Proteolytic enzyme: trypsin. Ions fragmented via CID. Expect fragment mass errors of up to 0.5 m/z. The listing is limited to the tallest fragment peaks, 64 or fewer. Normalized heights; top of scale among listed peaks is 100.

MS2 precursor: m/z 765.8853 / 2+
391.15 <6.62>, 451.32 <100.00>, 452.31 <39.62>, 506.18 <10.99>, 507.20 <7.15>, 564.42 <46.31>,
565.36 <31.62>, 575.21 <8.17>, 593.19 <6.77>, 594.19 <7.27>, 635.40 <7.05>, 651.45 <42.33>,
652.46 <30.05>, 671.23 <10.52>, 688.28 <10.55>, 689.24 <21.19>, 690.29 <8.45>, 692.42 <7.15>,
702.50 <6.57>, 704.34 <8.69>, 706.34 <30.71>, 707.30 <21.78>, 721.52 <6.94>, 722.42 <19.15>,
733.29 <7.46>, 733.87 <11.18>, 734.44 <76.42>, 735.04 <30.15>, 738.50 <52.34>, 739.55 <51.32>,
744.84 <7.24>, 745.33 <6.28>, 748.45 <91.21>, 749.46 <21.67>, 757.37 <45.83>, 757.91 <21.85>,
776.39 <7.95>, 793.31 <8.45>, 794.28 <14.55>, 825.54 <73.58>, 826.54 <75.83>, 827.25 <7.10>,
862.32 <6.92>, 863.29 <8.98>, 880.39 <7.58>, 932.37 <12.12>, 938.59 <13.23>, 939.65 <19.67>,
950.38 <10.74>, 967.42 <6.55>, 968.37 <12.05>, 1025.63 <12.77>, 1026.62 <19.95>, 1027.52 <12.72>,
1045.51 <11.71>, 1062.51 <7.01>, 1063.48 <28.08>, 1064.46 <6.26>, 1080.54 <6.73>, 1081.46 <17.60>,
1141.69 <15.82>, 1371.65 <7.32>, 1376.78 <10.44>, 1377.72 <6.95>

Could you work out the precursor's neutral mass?
1529.756 Da, found by subtracting 1.00728 from the m/z and multiplying the difference by 2.

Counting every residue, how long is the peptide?
Length: 11 residues.

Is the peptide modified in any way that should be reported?
Modified: yes (oxidation on M1 and a TMTpro tag on K11).

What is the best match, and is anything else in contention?
  M[Oxidation]DQDSLSSSLK[TMTpro] | 0.99

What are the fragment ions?
y1 = 451.32, y2 = 564.42, y3 = 651.45, y4 = 738.50, y5 = 825.54, y6 = 938.59, y7 = 1025.63, y10²⁺ = 692.42, b3 = 391.15, b4 = 506.18, b5 = 593.19, b6 = 706.34, b7 = 793.31, b8 = 880.39, b9 = 967.42, b10 = 1080.54, y4-NH3 = 721.52, b5-H2O = 575.21, b6-H2O = 688.28, b6-NH3 = 689.24, b7-NH3 = 776.39, b8-H2O = 862.32, b8-NH3 = 863.29, b9-NH3 = 950.38, b10-H2O = 1062.51, b10-NH3 = 1063.48, precursor-H2O²⁺ = 757.37, y1 13C = 452.31, b6-NH3 13C = 690.29, b10-NH3 13C = 1064.46

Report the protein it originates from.
Squalene synthase (FDFT1, P37268), residues 31 to 41.